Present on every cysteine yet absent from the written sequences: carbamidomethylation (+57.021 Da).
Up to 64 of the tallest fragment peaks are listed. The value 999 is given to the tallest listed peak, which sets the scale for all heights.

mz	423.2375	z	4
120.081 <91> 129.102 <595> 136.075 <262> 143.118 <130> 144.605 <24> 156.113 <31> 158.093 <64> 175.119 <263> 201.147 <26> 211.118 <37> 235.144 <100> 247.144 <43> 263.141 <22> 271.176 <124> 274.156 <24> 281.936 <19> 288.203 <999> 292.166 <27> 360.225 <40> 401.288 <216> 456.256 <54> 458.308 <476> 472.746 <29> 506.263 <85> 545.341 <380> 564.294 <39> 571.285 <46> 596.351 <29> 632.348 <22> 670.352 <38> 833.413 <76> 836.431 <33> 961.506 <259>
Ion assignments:
  136.075 imm(Y)
  144.605 y2(2+)
  158.093 y1-NH3
  175.119 y1
  201.147 y3(2+)
  235.144 int(YV-CO)
  263.141 int(YV)
  271.176 y2-NH3
  274.156 b2-H2O
  288.203 y2
  292.166 b2
  401.288 y3
  456.256 int(DALR)
  458.308 y4
  472.746 b8-NH3(2+)
  506.263 b4
  545.341 y5
  564.294 b10-H2O(2+)
  961.506 b8
Interpretation: KYVDALRDPSSGILR
Reliability: 99%
Mods: none; Elemental formula: C74H124N22O23; Calculated mass: 1688.9210 Da; Precursor mass error: -0.0 ppm; Intensity explained: 74%; Bond coverage: 8 of 14; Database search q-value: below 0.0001; Source protein: aspartate-semialdehyde dehydrogenase (asd, A0A060HJF8); Residues: 42-56; Taxon: Nitrososphaera viennensis; Residues whose order the peaks leave open: K1-Y2, V3-D4, A5-D8, P9-S10

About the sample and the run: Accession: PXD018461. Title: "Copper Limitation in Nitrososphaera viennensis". Species sampled: Nitrososphaera viennensis EN76. Sample details: strain: EN76; material: cells; treatment: copper limitation (TETA chelator); time: 13 days; extract: TRIzol protein extract. Proteolysis: trypsin. Spectra from Q Exactive Plus. The peak lists were processed by MaxQuant, which moves fragments of known charge to their 1+ m/z.